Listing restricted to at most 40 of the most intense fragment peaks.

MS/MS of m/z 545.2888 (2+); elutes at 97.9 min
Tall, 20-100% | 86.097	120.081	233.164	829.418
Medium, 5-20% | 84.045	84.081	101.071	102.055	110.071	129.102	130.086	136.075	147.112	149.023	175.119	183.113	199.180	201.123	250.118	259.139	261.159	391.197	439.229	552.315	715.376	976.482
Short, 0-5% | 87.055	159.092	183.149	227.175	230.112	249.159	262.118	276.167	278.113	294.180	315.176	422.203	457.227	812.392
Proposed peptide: LFNYLYTR, probability 0.99
Formula: C53H76N12O13; Calculated mass: 1088.5655 Da; Explained intensity: 72%; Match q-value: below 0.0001; Source protein: Dolichyl-diphosphooligosaccharide--protein glycosyltransferase subunit 2 (G4LWX4); Order taken from the database: none
Marked peaks:
y1: 175.119
y2: 276.167
y3: 439.229
y4: 552.315
y5: 715.376
y6: 829.418
y7: 976.482
b2: 261.159
y2-NH3: 259.139
y3-NH3: 422.203
y6-NH3: 812.392
a2: 233.164
int(NY-CO): 250.118
int(FN): 262.118
int(NY): 278.113
int(NYL): 391.197
Imm-L/I: 86.097
Imm-N: 87.055
Imm-F: 120.081
Imm-Y: 136.075

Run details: The origin of the sample is Schistosoma mansoni. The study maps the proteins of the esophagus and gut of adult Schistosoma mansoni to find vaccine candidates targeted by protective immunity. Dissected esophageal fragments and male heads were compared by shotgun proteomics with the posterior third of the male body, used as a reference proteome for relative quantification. The sample: material: male head; time: adult, 45 days after mouse infection; sex: male. Peptides were produced with trypsin as the protease.